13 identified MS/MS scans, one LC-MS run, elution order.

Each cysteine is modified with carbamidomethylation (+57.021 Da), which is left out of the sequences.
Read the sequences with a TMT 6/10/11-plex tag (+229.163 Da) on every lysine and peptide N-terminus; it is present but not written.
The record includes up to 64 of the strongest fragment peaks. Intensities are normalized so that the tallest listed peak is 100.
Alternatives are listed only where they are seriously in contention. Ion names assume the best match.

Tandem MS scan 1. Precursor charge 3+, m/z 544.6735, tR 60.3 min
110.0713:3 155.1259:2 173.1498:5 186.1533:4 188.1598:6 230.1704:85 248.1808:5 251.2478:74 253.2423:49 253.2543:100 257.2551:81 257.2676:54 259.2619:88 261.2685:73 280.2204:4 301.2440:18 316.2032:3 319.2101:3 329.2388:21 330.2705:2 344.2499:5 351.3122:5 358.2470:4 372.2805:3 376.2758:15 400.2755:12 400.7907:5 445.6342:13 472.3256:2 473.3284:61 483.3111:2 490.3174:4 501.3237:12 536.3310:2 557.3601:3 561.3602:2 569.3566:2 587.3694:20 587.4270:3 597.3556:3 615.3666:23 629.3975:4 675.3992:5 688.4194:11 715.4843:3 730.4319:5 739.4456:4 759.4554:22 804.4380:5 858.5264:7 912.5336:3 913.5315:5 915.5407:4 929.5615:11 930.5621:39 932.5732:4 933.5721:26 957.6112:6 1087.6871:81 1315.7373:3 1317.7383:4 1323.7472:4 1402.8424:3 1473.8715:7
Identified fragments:
ion	m/z
y1	376.2758
y2	490.3174
y3	561.3602
y4	675.3992
y5	804.4380
b1	587.4270
b2	715.4843
b2²⁺	358.2470
b4	957.6112
b5²⁺	536.3310
intact tag	230.1704
Candidates:
1. KQIENANK: probable, 90%
PTMs: only the fixed ones
Calculated mass: 1630.9975 Da
Precursor error: +0.7 ppm
Precursor neutral mass: 1630.999 Da
Residues whose order the peaks leave open: none

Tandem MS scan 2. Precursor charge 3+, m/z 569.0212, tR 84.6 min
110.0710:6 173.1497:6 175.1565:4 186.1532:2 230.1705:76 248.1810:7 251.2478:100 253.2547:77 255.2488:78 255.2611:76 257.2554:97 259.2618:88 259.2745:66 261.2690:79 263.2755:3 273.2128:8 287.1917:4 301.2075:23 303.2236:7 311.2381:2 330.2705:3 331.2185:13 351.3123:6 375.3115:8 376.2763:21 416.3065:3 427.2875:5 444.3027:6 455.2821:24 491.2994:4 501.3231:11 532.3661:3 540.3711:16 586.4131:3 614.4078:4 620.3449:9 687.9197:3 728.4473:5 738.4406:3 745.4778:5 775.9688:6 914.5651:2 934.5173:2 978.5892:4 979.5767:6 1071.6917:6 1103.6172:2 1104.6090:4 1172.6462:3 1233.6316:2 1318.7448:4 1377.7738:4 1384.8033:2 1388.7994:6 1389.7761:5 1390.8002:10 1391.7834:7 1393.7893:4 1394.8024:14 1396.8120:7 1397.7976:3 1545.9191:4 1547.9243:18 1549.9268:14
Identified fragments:
ion	m/z
y1	376.2763
y2	491.2994
y3	620.3449
y8²⁺	687.9197
b1	331.2185
b2	444.3027
b3	501.3231
b4	614.4078
b5	728.4473
a1	303.2236
a2	416.3065
a4	586.4131
intact tag	230.1705
Candidates:
1. TLGINKEDK: probable, 90%
PTMs: only the fixed ones
Calculated mass: 1704.0390 Da
Precursor error: +1.6 ppm
Precursor neutral mass: 1704.042 Da
Residues whose order the peaks leave open: none

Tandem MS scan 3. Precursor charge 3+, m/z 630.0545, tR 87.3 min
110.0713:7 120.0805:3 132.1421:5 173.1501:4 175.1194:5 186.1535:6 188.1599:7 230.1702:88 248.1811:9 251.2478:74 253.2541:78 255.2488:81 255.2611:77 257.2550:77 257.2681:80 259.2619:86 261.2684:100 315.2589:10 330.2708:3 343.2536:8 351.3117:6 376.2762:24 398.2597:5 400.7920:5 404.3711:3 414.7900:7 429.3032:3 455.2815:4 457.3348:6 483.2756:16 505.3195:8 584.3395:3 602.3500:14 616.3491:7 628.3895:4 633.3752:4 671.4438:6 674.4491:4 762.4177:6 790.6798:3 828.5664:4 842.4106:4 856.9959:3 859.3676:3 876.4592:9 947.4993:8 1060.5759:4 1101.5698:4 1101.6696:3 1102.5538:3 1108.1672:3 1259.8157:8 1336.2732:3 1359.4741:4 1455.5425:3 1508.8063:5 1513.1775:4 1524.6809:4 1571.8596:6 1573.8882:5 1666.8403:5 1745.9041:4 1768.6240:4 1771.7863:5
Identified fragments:
ion	m/z
y1	376.2762
y2	505.3195
y3	633.3752
y4	762.4177
y5	876.4592
y6	947.4993
y7	1060.5759
b1	343.2536
b3	828.5664
b3²⁺	414.7900
b7²⁺	628.3895
y3-NH3	616.3491
a1	315.2589
intact tag	230.1702
Candidates:
1. LKQLANEQEK: probable, 90%
PTMs: only the fixed ones
Calculated mass: 1887.1398 Da
Precursor error: +1.0 ppm
Precursor neutral mass: 1887.142 Da
Residues whose order the peaks leave open: K2-Q3

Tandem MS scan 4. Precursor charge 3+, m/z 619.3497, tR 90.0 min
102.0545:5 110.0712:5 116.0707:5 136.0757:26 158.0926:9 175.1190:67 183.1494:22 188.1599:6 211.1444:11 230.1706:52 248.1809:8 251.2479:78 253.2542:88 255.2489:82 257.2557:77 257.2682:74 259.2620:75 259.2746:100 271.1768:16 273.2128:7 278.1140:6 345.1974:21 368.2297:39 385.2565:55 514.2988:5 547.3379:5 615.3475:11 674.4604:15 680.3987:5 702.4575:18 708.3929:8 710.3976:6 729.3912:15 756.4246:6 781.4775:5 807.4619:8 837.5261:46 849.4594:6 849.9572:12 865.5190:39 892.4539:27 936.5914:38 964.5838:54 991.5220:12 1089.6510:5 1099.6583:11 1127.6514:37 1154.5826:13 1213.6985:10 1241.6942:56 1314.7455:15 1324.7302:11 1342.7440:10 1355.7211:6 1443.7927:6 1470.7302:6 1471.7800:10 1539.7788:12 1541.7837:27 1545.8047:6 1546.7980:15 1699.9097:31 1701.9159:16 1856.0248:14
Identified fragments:
ion	m/z
y1	175.1190
y3	385.2565
y4	514.2988
y5	615.3475
y6	729.3912
y7	892.4539
y8	991.5220
y9	1154.5826
y10²⁺	756.4246
b1	345.1974
b2	702.4575
b3	865.5190
b4	964.5838
b5	1127.6514
b6	1241.6942
b7	1342.7440
b8	1471.7800
y1-NH3	158.0926
y2-NH3	271.1768
y3-NH3	368.2297
b7-H2O	1324.7302
a2	674.4604
a3	837.5261
a4	936.5914
a5	1099.6583
a6	1213.6985
a7	1314.7455
a8	1443.7927
precursor	1856.0248
immonium E	102.0545
immonium Y	136.0757
intact tag	230.1706
Candidates:
1. DKYVYNTEPLR: secure, 99%
PTMs: only the fixed ones
Calculated mass: 1855.0245 Da
Precursor error: +1.5 ppm
Precursor neutral mass: 1855.027 Da
Residues whose order the peaks leave open: P9-L10

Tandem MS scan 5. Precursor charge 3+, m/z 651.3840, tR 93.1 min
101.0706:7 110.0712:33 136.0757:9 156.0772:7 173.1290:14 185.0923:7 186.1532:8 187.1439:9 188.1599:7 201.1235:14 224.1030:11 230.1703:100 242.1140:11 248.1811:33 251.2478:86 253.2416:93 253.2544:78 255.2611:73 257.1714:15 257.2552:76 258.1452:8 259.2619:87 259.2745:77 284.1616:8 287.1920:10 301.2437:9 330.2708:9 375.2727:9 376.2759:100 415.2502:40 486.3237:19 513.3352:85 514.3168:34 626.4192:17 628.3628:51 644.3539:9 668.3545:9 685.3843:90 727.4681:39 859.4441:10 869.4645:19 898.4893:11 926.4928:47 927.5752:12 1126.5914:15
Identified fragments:
ion	m/z
y1	376.2759
y2	513.3352
y2²⁺	257.1714
y3	626.4192
y4	727.4681
y6	927.5752
b1	287.1920
b2	415.2502
b3	514.3168
b4	628.3628
b5	685.3843
b7	869.4645
b8	926.4928
b5-NH3	668.3545
a3	486.3237
a8	898.4893
internal-VT-CO	173.1290
internal-PS	185.0923
internal-VT	201.1235
internal-GPS-H2O	224.1030
internal-GPS	242.1140
internal-GVT	258.1452
immonium Q	101.0706
immonium H	110.0712
intact tag	230.1703
Candidates:
1. GQVNGPSGVTVTLHK: secure, 99%
PTMs: only the fixed ones
Calculated mass: 1951.1257 Da
Precursor error: +2.3 ppm
Precursor neutral mass: 1951.130 Da
Residues whose order the peaks leave open: P6-S7, T10-V11

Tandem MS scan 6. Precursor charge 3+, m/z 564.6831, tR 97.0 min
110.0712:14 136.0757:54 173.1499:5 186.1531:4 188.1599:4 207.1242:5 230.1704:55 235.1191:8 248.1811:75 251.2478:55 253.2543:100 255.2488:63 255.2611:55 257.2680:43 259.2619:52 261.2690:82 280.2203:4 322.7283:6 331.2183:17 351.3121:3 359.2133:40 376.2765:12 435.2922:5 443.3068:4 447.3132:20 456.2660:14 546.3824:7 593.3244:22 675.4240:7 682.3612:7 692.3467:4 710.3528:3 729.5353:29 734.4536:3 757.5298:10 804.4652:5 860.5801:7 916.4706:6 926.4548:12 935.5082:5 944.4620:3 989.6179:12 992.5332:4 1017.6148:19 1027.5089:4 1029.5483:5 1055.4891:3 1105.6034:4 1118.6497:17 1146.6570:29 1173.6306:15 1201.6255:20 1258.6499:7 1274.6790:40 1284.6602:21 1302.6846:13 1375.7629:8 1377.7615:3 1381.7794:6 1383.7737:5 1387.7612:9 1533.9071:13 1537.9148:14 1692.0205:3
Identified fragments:
ion	m/z
y1	376.2765
y2	447.3132
y3	546.3824
y4	675.4240
y5	804.4652
y6	935.5082
y8	1105.6034
b2²⁺	322.7283
b3	757.5298
b5	1017.6148
b6	1146.6570
a3	729.5353
a5	989.6179
intact tag	230.1704
Candidates:
1. KGLMEEVAK: probable, 90%
PTMs: only the fixed ones
Calculated mass: 1691.0260 Da
Precursor error: +0.9 ppm
Precursor neutral mass: 1691.027 Da
Residues whose order the peaks leave open: none

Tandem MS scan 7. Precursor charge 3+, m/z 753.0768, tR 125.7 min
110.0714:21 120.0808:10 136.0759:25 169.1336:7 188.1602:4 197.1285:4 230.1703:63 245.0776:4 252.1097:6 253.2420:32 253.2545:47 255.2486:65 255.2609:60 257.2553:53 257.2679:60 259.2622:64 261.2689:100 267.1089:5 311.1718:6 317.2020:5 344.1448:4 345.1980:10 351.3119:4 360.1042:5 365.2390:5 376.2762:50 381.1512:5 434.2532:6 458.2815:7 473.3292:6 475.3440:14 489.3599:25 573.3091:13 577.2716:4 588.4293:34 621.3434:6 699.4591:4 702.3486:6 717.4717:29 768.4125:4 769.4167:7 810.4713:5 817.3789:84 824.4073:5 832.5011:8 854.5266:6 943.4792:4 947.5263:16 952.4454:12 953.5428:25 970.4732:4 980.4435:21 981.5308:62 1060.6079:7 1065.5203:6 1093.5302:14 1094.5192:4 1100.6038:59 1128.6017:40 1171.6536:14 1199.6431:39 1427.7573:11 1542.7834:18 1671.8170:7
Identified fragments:
ion	m/z
y1	376.2762
y2	475.3440
y3	588.4293
y4	717.4717
y5	854.5266
b1	345.1980
b2	458.2815
b3	573.3091
b4	702.3486
b5	817.3789
b6	980.4435
b7	1093.5302
y4-H2O	699.4591
a1	317.2020
a6	952.4454
internal-PVN	311.1718
internal-DED	360.1042
internal-NHE	381.1512
internal-PVNHE	577.2716
immonium H	110.0714
immonium Y	136.0759
intact tag	230.1703
Candidates:
1. DIDEDYLPVNHELVK: secure, 99%
PTMs: only the fixed ones
Calculated mass: 2256.2044 Da
Precursor error: +1.9 ppm
Precursor neutral mass: 2256.209 Da
Residues whose order the peaks leave open: P8-N10

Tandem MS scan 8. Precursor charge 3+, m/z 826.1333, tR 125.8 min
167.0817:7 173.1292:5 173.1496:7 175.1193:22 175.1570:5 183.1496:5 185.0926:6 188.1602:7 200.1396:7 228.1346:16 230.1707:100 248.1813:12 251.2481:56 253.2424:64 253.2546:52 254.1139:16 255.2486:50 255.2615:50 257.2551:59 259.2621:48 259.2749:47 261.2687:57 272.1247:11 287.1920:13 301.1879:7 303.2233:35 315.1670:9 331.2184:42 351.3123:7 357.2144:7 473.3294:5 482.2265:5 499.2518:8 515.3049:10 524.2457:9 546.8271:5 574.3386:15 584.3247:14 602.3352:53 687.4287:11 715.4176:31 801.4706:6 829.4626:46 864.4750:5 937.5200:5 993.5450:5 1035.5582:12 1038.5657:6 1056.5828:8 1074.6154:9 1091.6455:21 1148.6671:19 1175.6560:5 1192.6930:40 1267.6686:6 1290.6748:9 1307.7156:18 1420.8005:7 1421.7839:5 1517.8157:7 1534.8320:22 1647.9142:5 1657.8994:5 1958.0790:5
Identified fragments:
ion	m/z
y1	175.1193
y4	524.2457
y7	1091.6455
y8	1192.6930
y9	1307.7156
y10	1420.8005
y11	1534.8320
y12	1647.9142
b1	331.2184
b3	515.3049
b4	602.3352
b5	715.4176
b6	829.4626
b8	1056.5828
y4-NH3²⁺	254.1139
y5-NH3	864.4750
y7-NH3	1074.6154
y8-NH3	1175.6560
y9-NH3	1290.6748
y11-NH3	1517.8157
b4-H2O	584.3247
b8-H2O	1038.5657
b10-NH3	1267.6686
a1	303.2233
a4	574.3386
a5	687.4287
a6	801.4706
internal-PSS	272.1247
internal-SIN	315.1670
internal-PSSIN	499.2518
intact tag	230.1707
Candidates:
1. TPSSININLDTPIKGYER: secure, 99%
PTMs: only the fixed ones
Calculated mass: 2475.3739 Da
Precursor error: +1.7 ppm
Precursor neutral mass: 2475.378 Da
Residues whose order the peaks leave open: P2-S3, P12-K14, G15-E17

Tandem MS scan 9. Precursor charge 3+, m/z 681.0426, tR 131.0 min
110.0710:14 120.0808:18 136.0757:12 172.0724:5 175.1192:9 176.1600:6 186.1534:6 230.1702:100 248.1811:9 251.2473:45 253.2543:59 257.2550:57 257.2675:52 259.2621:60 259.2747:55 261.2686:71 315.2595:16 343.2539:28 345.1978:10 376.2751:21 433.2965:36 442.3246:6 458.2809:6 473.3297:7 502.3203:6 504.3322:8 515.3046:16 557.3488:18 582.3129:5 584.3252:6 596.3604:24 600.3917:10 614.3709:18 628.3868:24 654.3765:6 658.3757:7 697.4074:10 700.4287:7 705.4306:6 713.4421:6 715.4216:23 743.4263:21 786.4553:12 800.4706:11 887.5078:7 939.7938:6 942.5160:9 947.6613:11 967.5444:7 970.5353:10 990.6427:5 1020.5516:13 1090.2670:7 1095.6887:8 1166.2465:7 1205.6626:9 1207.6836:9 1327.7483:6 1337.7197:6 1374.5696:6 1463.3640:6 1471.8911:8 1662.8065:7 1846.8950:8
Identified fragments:
ion	m/z
y1	376.2751
y2	433.2965
y3	596.3604
y4	743.4263
b1	345.1978
b2	458.2809
b3	515.3046
b4	628.3868
b5	715.4216
b6	786.4553
b5-H2O	697.4074
a4	600.3917
immonium F	120.0808
immonium Y	136.0757
intact tag	230.1702
Candidates:
1. DLGLSAQNNGVFYGK: secure, 99%
PTMs: only the fixed ones
Calculated mass: 2040.1046 Da
Precursor error: +0.7 ppm
Precursor neutral mass: 2040.106 Da
Residues whose order the peaks leave open: Q7-V11

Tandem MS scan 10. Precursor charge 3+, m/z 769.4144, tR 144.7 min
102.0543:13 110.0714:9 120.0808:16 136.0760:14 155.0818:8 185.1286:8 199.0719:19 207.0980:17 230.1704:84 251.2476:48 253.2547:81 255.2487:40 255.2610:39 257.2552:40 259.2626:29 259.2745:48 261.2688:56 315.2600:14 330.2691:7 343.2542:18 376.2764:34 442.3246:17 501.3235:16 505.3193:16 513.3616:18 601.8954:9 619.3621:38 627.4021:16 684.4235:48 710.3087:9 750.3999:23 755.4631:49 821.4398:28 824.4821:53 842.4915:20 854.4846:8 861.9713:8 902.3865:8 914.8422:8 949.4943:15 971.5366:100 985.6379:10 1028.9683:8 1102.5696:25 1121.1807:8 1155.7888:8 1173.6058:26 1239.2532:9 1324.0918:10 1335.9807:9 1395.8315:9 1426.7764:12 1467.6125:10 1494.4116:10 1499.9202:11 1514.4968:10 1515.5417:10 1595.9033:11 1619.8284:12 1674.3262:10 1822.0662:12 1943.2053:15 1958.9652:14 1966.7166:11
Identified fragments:
ion	m/z
y1	376.2764
y2	505.3193
y3	619.3621
y4	750.3999
y5	821.4398
y6	949.4943
b1	343.2542
b2	442.3246
b3	513.3616
b5	627.4021
b6	684.4235
b7	755.4631
b8	842.4915
b9	971.5366
b10	1102.5696
b11	1173.6058
b8-H2O	824.4821
a1	315.2600
immonium E	102.0543
intact tag	230.1704
Candidates:
1. LVAGGGASEMALAQAMNEK: secure, 99%
PTMs: only the fixed ones
Calculated mass: 2305.2176 Da
Precursor error: +1.6 ppm
Precursor neutral mass: 2305.221 Da
Residues whose order the peaks leave open: L12-A13

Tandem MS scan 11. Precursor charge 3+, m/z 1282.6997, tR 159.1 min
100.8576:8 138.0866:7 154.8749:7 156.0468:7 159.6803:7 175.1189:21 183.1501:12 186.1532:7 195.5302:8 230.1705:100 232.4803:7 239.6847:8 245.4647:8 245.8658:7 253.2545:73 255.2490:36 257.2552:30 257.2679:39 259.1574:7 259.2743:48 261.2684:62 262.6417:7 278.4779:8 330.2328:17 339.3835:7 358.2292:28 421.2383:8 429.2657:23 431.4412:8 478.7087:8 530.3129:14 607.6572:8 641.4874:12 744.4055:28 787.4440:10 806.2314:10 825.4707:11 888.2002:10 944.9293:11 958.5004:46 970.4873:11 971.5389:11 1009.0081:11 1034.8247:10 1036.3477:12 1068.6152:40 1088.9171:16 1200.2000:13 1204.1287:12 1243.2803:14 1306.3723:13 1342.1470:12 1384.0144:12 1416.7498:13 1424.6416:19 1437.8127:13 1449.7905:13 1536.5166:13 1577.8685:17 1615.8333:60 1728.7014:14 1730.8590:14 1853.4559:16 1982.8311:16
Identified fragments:
ion	m/z
y1	175.1189
y7	787.4440
y10	1068.6152
y13	1416.7498
y15	1615.8333
y16	1730.8590
b1	358.2292
b2	429.2657
b3	530.3129
b5	744.4055
b7	958.5004
b10	1577.8685
b6-H2O	825.4707
a1	330.2328
intact tag	230.1705
Candidates:
1. QATVDVDVKYAPISAVDQASFNPALNNAVTLR: probable, 90%
PTMs: only the fixed ones
Calculated mass: 3845.0729 Da
Precursor error: +1.1 ppm
Precursor neutral mass: 3845.077 Da
Residues whose order the peaks leave open: V4-D5, V6-D7, V8-Y10, A11-V16, Q18-A19, S20-N22, P23-L25, N26-L31

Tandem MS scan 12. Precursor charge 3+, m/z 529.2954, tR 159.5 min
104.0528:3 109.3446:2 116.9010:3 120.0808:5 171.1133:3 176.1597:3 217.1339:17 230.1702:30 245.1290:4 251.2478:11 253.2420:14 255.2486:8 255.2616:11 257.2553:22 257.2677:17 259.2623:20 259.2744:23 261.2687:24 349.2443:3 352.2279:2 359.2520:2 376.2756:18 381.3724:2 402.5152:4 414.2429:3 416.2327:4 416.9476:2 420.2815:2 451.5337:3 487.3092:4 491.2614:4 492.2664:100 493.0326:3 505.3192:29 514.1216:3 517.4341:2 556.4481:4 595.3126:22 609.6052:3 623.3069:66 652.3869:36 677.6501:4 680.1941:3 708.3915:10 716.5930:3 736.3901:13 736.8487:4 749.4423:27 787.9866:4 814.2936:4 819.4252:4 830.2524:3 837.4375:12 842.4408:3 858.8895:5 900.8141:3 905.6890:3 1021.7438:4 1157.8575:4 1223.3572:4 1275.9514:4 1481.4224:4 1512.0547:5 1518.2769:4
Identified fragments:
ion	m/z
y1	376.2756
y2	505.3192
y3	652.3869
y4	749.4423
b2	492.2664
b3	623.3069
b4	736.3901
b5	837.4375
y1-NH3	359.2520
y2-H2O	487.3092
b5-H2O	819.4252
a1	349.2443
a3	595.3126
a4	708.3915
internal-PF-CO	217.1339
internal-PF	245.1290
immonium M	104.0528
immonium F	120.0808
intact tag	230.1702
Candidates:
1. FDMITPFEK: secure, 99%
PTMs: only the fixed ones
Calculated mass: 1584.8627 Da
Precursor error: +1.0 ppm
Precursor neutral mass: 1584.864 Da
Residues whose order the peaks leave open: F1-D2

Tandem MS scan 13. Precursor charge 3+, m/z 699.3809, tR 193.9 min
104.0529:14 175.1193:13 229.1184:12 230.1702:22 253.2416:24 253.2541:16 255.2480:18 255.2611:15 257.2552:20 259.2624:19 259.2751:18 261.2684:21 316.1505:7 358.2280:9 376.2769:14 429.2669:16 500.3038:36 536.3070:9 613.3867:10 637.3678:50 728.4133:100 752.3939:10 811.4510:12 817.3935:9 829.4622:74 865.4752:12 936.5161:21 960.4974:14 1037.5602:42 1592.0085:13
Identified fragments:
ion	m/z
y1	175.1193
y5	637.3678
y6	752.3939
y7	865.4752
y8	936.5161
y9	1037.5602
b1	358.2280
b2	429.2669
b3	500.3038
b4	613.3867
b5	728.4133
b6	829.4622
b7	960.4974
b6-H2O	811.4510
internal-LD	229.1184
internal-LDS	316.1505
immonium M	104.0529
intact tag	230.1702
Candidates:
1. QAALDTMVTALDSYVIR: secure, 99%
PTMs: only the fixed ones
Calculated mass: 2095.1186 Da
Precursor error: +1.1 ppm
Precursor neutral mass: 2095.121 Da
Residues whose order the peaks leave open: S13-I16

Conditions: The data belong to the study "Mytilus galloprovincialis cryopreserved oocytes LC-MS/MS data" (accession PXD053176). The origin of the sample is Mytilus galloprovincialis. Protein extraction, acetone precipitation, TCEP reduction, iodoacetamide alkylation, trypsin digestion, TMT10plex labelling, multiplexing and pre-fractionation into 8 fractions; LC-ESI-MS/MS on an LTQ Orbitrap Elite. The sample: material: oocytes; multiplexed conditions: seawater control, DMSO 1.5 M, ethylene glycol 1.5 M, each cryoprotectant with flash freezing or monitored slow freezing; fraction: 6. The digesting enzyme was trypsin. Data acquired on LTQ Orbitrap Elite.